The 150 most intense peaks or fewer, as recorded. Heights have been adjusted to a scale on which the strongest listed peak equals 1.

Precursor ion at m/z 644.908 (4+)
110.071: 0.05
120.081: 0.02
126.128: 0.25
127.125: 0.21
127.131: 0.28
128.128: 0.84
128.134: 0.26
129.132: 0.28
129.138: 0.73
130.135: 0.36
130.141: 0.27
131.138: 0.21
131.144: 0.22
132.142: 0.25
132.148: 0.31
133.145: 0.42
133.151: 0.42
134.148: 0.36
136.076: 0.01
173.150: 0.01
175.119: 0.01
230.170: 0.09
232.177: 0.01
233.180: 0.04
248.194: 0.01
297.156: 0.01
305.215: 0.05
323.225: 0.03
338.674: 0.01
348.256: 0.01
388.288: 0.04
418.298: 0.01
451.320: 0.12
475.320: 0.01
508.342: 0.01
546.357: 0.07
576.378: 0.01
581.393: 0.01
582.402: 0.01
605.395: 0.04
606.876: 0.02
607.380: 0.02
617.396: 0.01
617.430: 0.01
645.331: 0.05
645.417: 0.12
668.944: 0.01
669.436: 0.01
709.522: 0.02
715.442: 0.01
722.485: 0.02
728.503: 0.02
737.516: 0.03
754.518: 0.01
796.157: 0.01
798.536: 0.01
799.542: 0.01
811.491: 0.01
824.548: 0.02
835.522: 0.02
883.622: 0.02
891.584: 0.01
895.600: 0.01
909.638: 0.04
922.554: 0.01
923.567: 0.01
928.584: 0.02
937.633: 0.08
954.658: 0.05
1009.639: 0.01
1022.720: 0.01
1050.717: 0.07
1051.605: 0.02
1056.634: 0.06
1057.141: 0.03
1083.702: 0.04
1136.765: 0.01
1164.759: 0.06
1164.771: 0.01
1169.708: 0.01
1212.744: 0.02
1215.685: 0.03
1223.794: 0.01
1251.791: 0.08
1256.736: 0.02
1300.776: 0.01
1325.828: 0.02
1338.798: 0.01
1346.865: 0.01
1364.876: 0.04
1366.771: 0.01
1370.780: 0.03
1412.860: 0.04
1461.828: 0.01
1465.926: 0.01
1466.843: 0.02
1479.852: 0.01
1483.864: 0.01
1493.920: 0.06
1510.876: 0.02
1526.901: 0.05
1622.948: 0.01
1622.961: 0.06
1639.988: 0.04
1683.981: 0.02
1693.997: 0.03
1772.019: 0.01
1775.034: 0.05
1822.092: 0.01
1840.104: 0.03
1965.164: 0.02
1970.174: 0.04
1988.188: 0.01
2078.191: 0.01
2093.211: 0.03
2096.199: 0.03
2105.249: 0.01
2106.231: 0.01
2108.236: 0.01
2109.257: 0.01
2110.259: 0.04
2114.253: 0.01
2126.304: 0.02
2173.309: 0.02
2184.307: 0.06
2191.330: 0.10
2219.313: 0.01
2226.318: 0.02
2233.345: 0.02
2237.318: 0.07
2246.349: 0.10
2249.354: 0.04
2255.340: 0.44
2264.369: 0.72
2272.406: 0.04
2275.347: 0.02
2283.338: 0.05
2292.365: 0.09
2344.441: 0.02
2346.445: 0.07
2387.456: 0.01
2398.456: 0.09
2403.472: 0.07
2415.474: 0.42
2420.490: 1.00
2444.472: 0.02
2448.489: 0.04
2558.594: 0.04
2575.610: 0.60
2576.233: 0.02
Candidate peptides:
1) [+304.2071]-K[+304.2071]SLLNSLEEAK[+304.2071]K[+304.2071] [99%]
Calculated mass: 2575.6055 Da | Share of listed intensity explained: 54% | Bond coverage: 11 of 11 | From protein: Clusterin (Clu, P05371) | Position in protein: 67-78 | Organism: Rattus norvegicus | Order not fixed by the main ion series: none
Peak annotations: 128.13 (tag reporter); 129.14 (tag reporter); 133.15 (tag reporter); 133.15 (tag reporter); 134.15 (tag reporter); 130.14 (tag reporter); 132.15 (tag reporter); 129.13 (tag reporter); 127.13 (tag reporter); 130.14 (tag reporter); 128.13 (tag reporter); 126.13 (tag reporter); 132.14 (tag reporter); 131.14 (tag reporter); 131.14 (tag reporter); 127.13 (tag reporter); 451.32 (y1); 1251.79 (b6); 937.63 (b3); 1050.72 (b4); 1164.76 (b5); 1493.92 (b8); 1622.96 (b9); 305.22 (whole tag); 1526.90 (y8); 954.66 (y3); 909.64 (a3); 1412.86 (y7); 1639.99 (y9); 1364.88 (b7); 1083.70 (y4); 737.52 (b1); 1840.10 (y11); 1694.00 (b10); 883.62 (y2); 1325.83 (y6); 824.55 (b2); 606.88 (y5^2); 2126.30 (b11); 607.38 (y5^2 iso1); 1212.74 (y5); 709.52 (a1); 617.40 (b6-18^2); 1223.79 (a6); 1022.72 (a4); 811.49 (y9-18^2); 1136.77 (a5); 1346.87 (b7-18); 1822.09 (y11-18); 1465.93 (a8)

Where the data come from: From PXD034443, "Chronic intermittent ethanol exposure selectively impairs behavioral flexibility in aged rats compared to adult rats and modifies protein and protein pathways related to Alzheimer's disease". This sample is of Rattus norvegicus origin. Conditions of this sample: material: hippocampus; time: young adult (8 weeks old at start); tmt mix: ethanol gavage and water gavage rats; fraction: 19. The peptides result from digestion with trypsin. The instrument in this experiment was Q Exactive HF.